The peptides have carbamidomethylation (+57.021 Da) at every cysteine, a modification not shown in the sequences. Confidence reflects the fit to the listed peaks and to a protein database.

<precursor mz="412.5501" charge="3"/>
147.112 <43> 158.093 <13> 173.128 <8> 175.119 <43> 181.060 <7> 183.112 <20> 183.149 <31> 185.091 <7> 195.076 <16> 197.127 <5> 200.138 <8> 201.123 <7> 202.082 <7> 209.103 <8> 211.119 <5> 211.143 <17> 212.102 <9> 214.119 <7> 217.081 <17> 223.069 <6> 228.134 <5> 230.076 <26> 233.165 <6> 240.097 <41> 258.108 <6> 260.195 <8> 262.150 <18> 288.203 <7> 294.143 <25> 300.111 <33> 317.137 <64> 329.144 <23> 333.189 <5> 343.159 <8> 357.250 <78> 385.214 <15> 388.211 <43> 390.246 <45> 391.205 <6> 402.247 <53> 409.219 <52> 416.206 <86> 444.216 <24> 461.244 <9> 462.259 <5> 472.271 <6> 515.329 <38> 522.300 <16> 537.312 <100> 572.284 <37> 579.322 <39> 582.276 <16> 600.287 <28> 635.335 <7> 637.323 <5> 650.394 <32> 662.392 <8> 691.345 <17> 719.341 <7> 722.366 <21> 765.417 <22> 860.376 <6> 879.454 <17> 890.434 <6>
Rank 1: EQVNDLFSRK
Certainty: high, 98%
PTMs: none
Theoretical neutral mass: 1234.6306 Da
Precursor error: -1.7 ppm
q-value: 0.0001
Marked peaks: y1 at 147.112, b2-18 at 240.097, b2 at 258.108, VND internal at 329.144, NDL internal at 343.159, y3 at 390.246, FSR internal at 391.205, y4 at 537.312, y5 at 650.394, y6 at 765.417, y7 at 879.454

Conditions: Species: Homo sapiens. Sample conditions: material: primary meningeal cells; extract: tryptic digest, total proteome. Digestion enzyme: trypsin. These spectra were measured on Q Exactive HF.